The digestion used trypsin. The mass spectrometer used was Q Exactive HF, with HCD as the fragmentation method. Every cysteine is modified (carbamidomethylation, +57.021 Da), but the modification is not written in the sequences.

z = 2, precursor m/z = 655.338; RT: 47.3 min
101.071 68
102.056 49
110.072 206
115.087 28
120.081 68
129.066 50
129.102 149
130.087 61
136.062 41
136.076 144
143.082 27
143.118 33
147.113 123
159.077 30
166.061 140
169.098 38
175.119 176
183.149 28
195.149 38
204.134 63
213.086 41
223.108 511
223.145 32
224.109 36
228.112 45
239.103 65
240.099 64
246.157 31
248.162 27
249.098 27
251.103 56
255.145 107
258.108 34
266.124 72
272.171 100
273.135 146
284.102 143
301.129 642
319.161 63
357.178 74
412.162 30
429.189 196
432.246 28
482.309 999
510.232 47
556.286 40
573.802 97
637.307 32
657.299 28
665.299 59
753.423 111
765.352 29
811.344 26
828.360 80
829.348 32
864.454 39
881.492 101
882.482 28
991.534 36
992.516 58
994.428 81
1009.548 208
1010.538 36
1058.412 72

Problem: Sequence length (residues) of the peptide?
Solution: Number of residues: 11.

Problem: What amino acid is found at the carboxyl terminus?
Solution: Arginine, symbol R.

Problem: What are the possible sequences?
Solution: YHQQGVDPLPR (prob. 0.99)

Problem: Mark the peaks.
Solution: 175.119 -> y1 | 272.171 -> y2 | 482.309 -> y4 | 753.423 -> y7 | 881.492 -> y8 | 1009.548 -> y9 | 573.802 -> y10²⁺ | 301.129 -> b2 | 429.189 -> b3 | 357.178 -> b6²⁺ | 828.360 -> b7 | 255.145 -> y2-NH3 | 864.454 -> y8-NH3 | 432.246 -> y8-H2O²⁺ | 991.534 -> y9-H2O | 992.516 -> y9-NH3 | 412.162 -> b3-NH3 | 811.344 -> b7-NH3 | 273.135 -> a2 | 213.086 -> internal DP | 266.124 -> internal HQ | 101.071 -> imm(Q) | 110.072 -> imm(H) | 136.076 -> imm(Y)

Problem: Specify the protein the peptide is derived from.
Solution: Large ribosomal subunit protein mL51 (mrpl-51, Q22438, Caenorhabditis elegans), residues 50 to 60.

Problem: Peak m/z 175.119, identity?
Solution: The ion y1 accounts for m/z 175.119: the last residue (R), charge 1+.